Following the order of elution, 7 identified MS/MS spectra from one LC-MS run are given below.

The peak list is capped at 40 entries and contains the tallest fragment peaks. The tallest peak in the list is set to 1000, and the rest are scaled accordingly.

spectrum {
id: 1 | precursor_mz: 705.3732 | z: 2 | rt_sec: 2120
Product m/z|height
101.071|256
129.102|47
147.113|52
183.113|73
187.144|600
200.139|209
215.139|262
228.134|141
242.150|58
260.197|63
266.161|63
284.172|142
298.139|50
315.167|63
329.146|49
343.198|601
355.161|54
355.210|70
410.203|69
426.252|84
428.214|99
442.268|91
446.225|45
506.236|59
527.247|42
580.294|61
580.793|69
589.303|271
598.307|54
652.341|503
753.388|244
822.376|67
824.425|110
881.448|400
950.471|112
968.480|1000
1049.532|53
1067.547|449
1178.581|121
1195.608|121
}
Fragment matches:
mz,ion
968.480,y10
343.198,b3
187.144,a2
652.341,y6
1067.547,y11
881.448,y9
589.303,y12-H2O^2
215.139,b2
101.071,Imm-Q
753.388,y7
200.139,internal QV-CO
284.172,y2
228.134,internal QV
1195.608,y12
1178.581,y12-NH3
950.471,y10-H2O
824.425,y8
442.268,b4
355.210,y3
266.161,y2-H2O
315.167,internal QVS
506.236,internal PEAAH
242.150,internal IQ
598.307,y12^2
1049.532,y11-H2O
147.113,y1
298.139,internal PEA
129.102,y1-H2O
Possible peptides: {"TIQVSGATPEAAHK": "99%"}
Formula: C60H100N18O21 | Theoretical neutral mass: 1408.7310 Da | Source protein: Uncharacterized protein (PBR_0176, D8DZW9) | Protein's organism: Segatella baroniae | Observed mass: 1408.732 Da

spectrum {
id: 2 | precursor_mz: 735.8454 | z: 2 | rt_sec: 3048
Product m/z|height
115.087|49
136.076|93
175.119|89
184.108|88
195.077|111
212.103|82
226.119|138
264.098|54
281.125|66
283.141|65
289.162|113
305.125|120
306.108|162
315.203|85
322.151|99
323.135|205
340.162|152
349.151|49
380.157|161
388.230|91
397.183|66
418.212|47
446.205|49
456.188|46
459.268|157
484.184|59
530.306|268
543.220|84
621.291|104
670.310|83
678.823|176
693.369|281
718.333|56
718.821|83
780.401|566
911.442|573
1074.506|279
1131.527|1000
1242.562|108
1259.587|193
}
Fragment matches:
mz,ion
1131.527,y10
911.442,y8
780.401,y7
693.369,y6
1074.506,y9
530.306,y5
323.135,b3-NH3
1259.587,y11
678.823,y12^2
380.157,b4-NH3
459.268,y4
340.162,b3
226.119,internal PQ
289.162,y2
195.077,b2-NH3
1242.562,y11-NH3
621.291,y11-H2O^2
322.151,b3-H2O
136.076,Imm-Y
388.230,y3
175.119,y1
184.108,a2
543.220,b5-NH3
670.310,y12-NH3^2
212.103,b2
397.183,b4
283.141,internal PQG
349.151,internal QGY
446.205,internal PQGY
Possible peptides: {"NPQGYMSYAAVNR": "99%"}
Formula: C63H95N19O20S | Theoretical neutral mass: 1469.6721 Da | Source protein: TPR domain protein (PBR_1107, D8E017) | Protein's organism: Segatella baroniae | Observed mass: 1469.676 Da

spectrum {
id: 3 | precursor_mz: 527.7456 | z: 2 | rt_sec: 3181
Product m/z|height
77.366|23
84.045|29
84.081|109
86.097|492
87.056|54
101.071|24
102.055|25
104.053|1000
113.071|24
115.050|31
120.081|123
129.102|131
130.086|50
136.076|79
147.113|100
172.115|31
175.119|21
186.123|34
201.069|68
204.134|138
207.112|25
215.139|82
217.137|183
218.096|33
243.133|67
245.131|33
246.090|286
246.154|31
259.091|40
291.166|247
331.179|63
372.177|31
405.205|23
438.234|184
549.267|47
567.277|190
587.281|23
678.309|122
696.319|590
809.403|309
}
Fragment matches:
mz,ion
104.053,Imm-M
696.319,y6
86.097,Imm-L/I
809.403,y7
246.090,b3
291.166,y3
567.277,y5
438.234,y4
217.137,internal MI-CO
204.134,y2
129.102,y1-H2O
120.081,Imm-F
678.309,y6-H2O
84.081,Imm-K-NH3
147.113,y1
215.139,internal IE-CO
243.133,internal IE
87.056,a2
130.086,y1-NH3
549.267,y5-H2O
259.091,internal EE
186.123,y2-H2O
245.131,internal MI
218.096,a3
372.177,internal IEE
115.050,b2
84.045,Imm-E-H2O
102.055,Imm-E
405.205,y7^2
Possible peptides: {"GGMIEEFSGK": "99%"}
Formula: C45H71N11O16S | Theoretical neutral mass: 1053.4801 Da | Source protein: Glutamate--ammonia ligase (glnA, D8DTI2) | Protein's organism: Segatella baroniae | Observed mass: 1053.477 Da

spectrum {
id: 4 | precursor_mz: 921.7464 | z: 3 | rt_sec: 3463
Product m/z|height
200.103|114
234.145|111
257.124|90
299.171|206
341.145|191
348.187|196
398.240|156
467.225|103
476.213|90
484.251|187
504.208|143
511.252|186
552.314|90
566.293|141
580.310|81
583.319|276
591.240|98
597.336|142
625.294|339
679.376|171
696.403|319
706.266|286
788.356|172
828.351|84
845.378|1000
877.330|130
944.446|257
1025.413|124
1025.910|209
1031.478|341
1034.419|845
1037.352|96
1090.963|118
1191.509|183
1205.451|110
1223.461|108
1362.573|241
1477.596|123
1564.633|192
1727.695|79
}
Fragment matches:
mz,ion
845.378,y7
1034.419,y19^2
1031.478,y9
625.294,y5
696.403,b7
583.319,b6
944.446,y8
1362.573,y12
1025.910,y19-NH3^2
299.171,internal AQV
348.187,y3
1564.633,y14
341.145,internal PGGE
484.251,b5
511.252,y4
1191.509,y10
788.356,y6
679.376,b7-NH3
398.240,internal AQVV
504.208,internal PGGEY
566.293,b6-NH3
1025.413,y19-H2O^2
1477.596,y13
1090.963,y20^2
200.103,internal QA
234.145,y2
467.225,b5-NH3
591.240,internal PGGEYS
257.124,b3
828.351,y7-NH3
1727.695,y15
Possible peptides: {"GQAQVVIPGGEYSDGNC[+57.0215]SVGYNYNSK": "99%"}
Formula: C117H175N33O43S | Theoretical neutral mass: 2762.2242 Da | Source protein: Putative outer membrane protein (PBR_0630, D8DZM3) | Protein's organism: Segatella baroniae | Observed mass: 2762.217 Da

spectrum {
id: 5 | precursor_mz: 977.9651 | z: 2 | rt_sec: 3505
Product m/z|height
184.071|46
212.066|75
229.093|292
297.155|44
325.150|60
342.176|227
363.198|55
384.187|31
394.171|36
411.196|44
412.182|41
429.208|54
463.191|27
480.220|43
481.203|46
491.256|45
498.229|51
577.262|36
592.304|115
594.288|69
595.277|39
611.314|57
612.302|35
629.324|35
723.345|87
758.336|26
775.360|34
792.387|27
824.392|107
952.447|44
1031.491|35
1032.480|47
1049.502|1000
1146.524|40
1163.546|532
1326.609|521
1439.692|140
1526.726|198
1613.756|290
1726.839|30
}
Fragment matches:
mz,ion
1049.502,y9
1163.546,y10
1326.609,y11
229.093,b2
1613.756,y14
342.176,b3
1526.726,y13
1439.692,y12
592.304,y5
824.392,y7
723.345,y6
212.066,b2-NH3
325.150,b3-NH3
611.314,b6-H2O
363.198,y3
429.208,b4
498.229,b5-H2O
1032.480,y9-NH3
491.256,y4
952.447,y8
411.196,b4-H2O
412.182,b4-NH3
1146.524,y10-NH3
612.302,b6-NH3
1031.491,y9-H2O
629.324,b6
775.360,b7-NH3
1726.839,y15
792.387,b7
Possible peptides: {"NNLSSLYNPQTMTQSTR": "99%"}
Formula: C80H131N25O30S | Theoretical neutral mass: 1953.9214 Da | Source protein: LPS-assembly protein LptD central domain-containing protein (PBR_1820, D8DUR9) | Protein's organism: Segatella baroniae | Observed mass: 1953.916 Da

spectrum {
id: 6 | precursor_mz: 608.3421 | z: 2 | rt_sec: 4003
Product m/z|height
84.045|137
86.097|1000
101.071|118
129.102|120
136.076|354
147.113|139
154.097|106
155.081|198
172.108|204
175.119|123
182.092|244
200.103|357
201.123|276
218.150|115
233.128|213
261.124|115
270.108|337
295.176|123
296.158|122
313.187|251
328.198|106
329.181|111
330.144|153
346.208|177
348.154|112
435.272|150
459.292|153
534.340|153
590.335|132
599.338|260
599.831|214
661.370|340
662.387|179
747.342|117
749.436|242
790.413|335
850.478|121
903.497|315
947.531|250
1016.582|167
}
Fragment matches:
mz,ion
86.097,Imm-L/I
200.103,b2
661.370,y6
790.413,y7
903.497,y8
201.123,y2-NH3
599.338,precursor-H2O^2
313.187,b3
182.092,b2-H2O
599.831,precursor-NH3^2
172.108,a2
346.208,y3
1016.582,y9
459.292,y4
147.113,y1
84.045,Imm-E-H2O
590.335,y5
295.176,b3-H2O
296.158,b3-NH3
129.102,y1-H2O
101.071,a1
218.150,y2
329.181,y3-NH3
328.198,y3-H2O
Possible peptides: {"QAILEAMIQAK": "99%"}
Formula: C53H94N14O16S | Theoretical neutral mass: 1214.6693 Da | Source protein: Uncharacterized protein (PBR_0969, D8DXC1) | Protein's organism: Segatella baroniae | Observed mass: 1214.670 Da
Probable second peptide in the scan: GTPYSVPGDPTSQVLFR (3+), giving y1 175.119, y3 435.272, y4 534.340, y6 749.436, y7 850.478, y8 947.531

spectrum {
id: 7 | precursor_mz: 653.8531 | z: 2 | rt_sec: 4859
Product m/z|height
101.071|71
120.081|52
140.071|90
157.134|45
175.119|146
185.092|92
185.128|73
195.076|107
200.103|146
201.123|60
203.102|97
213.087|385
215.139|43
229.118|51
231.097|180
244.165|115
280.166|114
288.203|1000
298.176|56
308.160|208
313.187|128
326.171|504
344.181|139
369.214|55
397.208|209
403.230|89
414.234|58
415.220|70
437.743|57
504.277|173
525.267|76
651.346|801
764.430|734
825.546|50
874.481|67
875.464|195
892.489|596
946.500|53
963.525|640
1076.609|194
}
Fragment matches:
mz,ion
288.203,y2
651.346,y5
764.430,y6
963.525,y8
892.489,y7
213.087,b2-H2O
397.208,b4-H2O
875.464,y7-NH3
1076.609,y9
231.097,b2
504.277,y4
200.103,internal AQ
175.119,y1
344.181,b3
313.187,internal LAQ
203.102,a2
403.230,y3
525.267,b5-H2O
185.128,internal LA
101.071,Imm-Q
415.220,b4
874.481,y7-H2O
201.123,internal DI-CO
414.234,internal TLAQ
437.743,y7-H2O^2
946.500,y8-NH3
120.081,Imm-F
229.118,internal DI
157.134,internal LA-CO
215.139,internal TL
Possible peptides: {"ETLAQIFTDIR": "99%"}
Formula: C58H95N15O19 | Theoretical neutral mass: 1305.6929 Da | Source protein: Putative nitroreductase family protein (PBR_1659, D8DVQ1) | Protein's organism: Segatella baroniae | Observed mass: 1305.692 Da

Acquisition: The specimen is from Segatella baroniae B14. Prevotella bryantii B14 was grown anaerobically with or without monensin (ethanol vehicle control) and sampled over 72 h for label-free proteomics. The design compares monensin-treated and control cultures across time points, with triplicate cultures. The sample: strain: B14; material: cells; medium: M2-B. enzyme=trypsin. Spectra from Q Exactive HF, fragmentation method HCD.